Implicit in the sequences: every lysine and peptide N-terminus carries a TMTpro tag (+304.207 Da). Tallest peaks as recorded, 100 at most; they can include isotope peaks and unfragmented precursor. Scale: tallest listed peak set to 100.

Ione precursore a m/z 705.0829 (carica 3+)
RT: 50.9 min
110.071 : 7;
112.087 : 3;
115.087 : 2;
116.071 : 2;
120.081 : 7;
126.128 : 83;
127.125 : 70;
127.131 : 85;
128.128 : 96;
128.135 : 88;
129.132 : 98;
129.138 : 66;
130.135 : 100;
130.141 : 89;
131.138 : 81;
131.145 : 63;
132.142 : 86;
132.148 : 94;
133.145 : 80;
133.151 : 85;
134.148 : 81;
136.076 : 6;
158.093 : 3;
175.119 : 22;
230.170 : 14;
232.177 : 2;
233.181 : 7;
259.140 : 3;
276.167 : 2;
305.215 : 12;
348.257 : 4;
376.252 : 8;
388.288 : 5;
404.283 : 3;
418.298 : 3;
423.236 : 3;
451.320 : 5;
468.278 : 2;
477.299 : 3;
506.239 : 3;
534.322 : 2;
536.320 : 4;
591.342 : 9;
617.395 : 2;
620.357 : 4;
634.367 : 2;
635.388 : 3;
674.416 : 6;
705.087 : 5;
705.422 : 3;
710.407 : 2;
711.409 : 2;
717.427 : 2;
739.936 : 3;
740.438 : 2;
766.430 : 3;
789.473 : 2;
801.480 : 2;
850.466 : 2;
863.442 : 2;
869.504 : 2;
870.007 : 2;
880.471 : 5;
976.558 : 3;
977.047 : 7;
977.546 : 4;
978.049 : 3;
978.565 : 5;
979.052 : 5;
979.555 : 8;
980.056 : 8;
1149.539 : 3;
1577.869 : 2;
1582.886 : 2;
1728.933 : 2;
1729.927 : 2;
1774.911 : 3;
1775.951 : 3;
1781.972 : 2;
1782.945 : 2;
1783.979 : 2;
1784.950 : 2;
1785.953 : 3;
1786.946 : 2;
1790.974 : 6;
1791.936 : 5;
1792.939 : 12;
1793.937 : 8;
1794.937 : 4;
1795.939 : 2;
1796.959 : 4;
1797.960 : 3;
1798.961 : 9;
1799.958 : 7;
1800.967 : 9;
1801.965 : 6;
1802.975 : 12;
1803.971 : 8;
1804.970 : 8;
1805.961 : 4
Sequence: ATGGPLKNMVLFTR
Posterior probability: 0.99
Calculated monoisotopic mass: 2112.2375 Da | Intensity explained: 85% | Cleavages seen: 12 of 13 | Species: Homo sapiens | Measured neutral mass: 2112.227 Da
Peaks accounted for:
112.087,immonium R-NH3
120.081,immonium F
126.128,reporter
127.125,reporter
127.131,reporter
128.128,reporter
128.135,reporter
129.132,reporter
129.138,reporter
130.135,reporter
130.141,reporter
131.138,reporter
131.145,reporter
132.142,reporter
132.148,reporter
133.145,reporter
133.151,reporter
134.148,reporter
158.093,y1-NH3
175.119,y1
259.140,y2-NH3
276.167,y2
305.215,whole tag
348.257,a1
376.252,b1
423.236,y3
477.299,b2
534.322,b3
536.320,y4
591.342,b4
617.395,b7++
635.388,y5
674.416,b8++
705.087,prec+++
705.422,prec+++ isotope
739.936,b9++
740.438,b9++ isotope
766.430,y6
789.473,b10++
801.480,b6
863.442,y7-NH3
869.504,y13++
870.007,y13++ isotope
880.471,y7

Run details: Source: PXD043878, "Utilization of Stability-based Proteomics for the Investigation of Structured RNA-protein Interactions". The sample material stems from Homo sapiens. Recorded for this sample: strain: LNCaP; material: nuclear lysate. The peptides come from proteins digested with trypsin. Spectra were recorded on Orbitrap Exploris 480 using HCD fragmentation.